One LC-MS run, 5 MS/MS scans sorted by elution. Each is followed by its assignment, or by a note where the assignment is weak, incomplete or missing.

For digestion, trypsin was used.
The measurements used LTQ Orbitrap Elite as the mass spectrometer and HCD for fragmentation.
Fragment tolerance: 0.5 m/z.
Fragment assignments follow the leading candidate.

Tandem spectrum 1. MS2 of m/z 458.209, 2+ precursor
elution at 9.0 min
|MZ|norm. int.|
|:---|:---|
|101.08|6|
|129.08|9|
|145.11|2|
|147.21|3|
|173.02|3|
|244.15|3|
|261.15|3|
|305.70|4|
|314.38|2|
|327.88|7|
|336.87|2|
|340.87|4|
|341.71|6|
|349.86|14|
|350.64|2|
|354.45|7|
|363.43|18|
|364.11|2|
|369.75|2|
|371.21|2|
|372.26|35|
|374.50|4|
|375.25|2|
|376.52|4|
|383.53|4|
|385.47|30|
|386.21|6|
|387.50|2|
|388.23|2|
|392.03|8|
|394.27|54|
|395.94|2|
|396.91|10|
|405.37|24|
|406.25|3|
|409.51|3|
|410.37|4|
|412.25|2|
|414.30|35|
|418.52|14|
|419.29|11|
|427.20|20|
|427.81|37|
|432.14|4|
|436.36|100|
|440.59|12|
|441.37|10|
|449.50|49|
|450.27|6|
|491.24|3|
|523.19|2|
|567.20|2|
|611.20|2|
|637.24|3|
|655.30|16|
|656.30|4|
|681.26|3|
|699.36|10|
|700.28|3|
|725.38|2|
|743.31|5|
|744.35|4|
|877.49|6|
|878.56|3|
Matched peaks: no assignments
Match: no confident match

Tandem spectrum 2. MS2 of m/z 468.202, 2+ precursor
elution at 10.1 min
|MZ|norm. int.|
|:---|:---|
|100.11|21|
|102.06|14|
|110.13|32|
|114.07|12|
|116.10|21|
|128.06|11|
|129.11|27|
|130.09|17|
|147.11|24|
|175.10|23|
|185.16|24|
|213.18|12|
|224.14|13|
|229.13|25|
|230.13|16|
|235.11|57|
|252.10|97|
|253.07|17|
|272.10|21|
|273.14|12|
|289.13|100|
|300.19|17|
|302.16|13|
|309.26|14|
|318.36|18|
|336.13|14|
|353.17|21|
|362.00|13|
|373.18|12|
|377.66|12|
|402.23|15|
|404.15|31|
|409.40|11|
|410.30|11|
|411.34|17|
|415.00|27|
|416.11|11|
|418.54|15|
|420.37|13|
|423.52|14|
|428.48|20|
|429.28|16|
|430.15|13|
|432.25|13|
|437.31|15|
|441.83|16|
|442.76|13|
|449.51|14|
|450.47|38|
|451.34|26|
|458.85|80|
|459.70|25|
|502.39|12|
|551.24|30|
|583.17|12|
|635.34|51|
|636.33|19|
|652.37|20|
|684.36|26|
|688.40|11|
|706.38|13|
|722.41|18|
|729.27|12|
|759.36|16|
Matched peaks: no assignments
Match: unidentified

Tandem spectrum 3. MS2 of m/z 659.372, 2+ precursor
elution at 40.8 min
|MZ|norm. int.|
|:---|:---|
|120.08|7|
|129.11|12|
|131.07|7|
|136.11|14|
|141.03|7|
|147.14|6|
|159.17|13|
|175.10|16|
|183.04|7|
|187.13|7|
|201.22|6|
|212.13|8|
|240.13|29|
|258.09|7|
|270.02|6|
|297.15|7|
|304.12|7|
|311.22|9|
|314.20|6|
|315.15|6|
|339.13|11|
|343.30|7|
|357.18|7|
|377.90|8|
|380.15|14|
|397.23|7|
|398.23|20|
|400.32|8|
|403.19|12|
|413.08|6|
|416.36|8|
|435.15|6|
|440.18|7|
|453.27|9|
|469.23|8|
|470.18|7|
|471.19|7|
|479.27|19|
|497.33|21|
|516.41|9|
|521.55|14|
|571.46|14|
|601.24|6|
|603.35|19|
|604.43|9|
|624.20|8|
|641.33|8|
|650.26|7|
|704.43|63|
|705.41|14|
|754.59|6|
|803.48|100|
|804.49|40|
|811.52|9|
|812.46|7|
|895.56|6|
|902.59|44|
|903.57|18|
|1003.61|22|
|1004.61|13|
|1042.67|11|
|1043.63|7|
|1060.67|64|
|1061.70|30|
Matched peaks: no assignments
Match: unknown

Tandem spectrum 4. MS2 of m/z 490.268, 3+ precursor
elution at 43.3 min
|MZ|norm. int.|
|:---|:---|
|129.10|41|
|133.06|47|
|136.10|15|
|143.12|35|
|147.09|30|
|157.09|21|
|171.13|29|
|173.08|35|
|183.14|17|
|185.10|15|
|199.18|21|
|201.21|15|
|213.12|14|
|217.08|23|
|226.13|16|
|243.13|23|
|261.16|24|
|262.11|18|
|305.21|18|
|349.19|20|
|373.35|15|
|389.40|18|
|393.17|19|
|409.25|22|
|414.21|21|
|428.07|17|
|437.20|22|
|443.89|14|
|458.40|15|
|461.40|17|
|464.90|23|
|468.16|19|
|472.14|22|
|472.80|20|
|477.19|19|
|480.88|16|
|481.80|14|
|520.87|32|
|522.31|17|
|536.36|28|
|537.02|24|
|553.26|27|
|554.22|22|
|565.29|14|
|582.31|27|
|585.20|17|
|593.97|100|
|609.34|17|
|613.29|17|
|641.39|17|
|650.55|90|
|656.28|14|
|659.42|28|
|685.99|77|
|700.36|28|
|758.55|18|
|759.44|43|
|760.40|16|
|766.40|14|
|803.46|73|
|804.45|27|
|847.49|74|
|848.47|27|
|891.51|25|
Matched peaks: no assignments
Match: unknown

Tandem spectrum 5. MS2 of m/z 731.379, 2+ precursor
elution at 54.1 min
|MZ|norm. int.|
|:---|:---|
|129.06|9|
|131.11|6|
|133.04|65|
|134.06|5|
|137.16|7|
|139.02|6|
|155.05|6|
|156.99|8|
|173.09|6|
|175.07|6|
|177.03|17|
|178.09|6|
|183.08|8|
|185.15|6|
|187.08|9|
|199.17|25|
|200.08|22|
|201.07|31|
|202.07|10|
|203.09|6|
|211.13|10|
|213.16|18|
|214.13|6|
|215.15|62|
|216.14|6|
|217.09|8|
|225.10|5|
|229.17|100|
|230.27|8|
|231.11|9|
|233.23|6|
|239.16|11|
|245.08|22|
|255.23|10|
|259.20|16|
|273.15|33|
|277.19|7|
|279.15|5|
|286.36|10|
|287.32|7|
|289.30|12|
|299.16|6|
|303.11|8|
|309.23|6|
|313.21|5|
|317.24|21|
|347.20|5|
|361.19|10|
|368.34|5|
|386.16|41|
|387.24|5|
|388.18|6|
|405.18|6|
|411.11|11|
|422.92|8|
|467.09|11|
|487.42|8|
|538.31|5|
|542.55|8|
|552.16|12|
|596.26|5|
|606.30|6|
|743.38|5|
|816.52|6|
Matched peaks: no assignments
Match: unassigned